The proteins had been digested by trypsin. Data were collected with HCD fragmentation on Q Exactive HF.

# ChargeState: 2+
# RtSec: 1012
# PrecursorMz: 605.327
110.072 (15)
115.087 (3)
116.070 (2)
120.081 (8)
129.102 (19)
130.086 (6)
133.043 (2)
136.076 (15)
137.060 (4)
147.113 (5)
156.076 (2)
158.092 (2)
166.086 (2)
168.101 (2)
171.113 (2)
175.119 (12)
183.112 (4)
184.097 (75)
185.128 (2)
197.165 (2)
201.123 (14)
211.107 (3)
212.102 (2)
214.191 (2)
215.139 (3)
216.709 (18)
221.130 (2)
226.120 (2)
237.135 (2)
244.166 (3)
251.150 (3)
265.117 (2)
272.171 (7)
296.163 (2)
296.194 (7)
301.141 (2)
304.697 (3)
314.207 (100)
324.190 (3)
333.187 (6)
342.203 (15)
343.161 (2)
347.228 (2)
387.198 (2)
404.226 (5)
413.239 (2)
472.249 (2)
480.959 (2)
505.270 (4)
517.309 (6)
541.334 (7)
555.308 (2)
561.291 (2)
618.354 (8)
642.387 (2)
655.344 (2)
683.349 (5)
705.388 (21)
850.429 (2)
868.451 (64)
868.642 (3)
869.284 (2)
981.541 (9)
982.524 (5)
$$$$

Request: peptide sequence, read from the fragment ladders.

The precursor ion at m/z 605.327 carries charge 2+, so its neutral mass is 1208.639 Da.

The y series is read from the C-terminus and starts from water plus a proton (19.018):
y1 175.119: +156.101 = R
y3 333.187: +158.068 = perhaps A + S, or G + T (order unknown)
y4 404.226: +71.039 = A
y5 517.309: +113.083 = L/I
y6 618.354: +101.045 = T
y7 705.388: +87.034 = S
y8 868.451: +163.063 = Y
y9 981.541: +113.090 = L/I
Remaining mass between the last y ion and MH+: 228.11 = perhaps D + L/I, or E + V, or M + P, or N + N (order unknown)

Reading from the N-terminal end, the b series starts at a proton (1.007):
b 342.203: +341.196 = a gap, not read here
b 505.270: +163.067 = Y

Result: <228.11>LYSTLA<158.068>R, incomplete where a mass is shown. Leu and Ile weigh the same, so both are written L.

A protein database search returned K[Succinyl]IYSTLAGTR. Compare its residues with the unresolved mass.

228.11: K[Succinyl], 228.111 by calculation
158.068: GT, 158.069 by calculation
Whole peptide: calculated 1208.640 Da, measured 1208.639.

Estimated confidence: confident, 99%
Fragment annotation: 136.08 is imm. Y, 158.09 is y1-17, 175.12 is y1, 185.13 is int. LA, 201.12 is a1, 215.14 is int. TL, 314.21 is a2, 324.19 is b2-18, 333.19 is y3, 342.20 is b2, 387.20 is y4-17, 404.23 is y4, 505.27 is b3, 517.31 is y5, 618.35 is y6, 705.39 is y7, 868.45 is y8, 981.54 is y9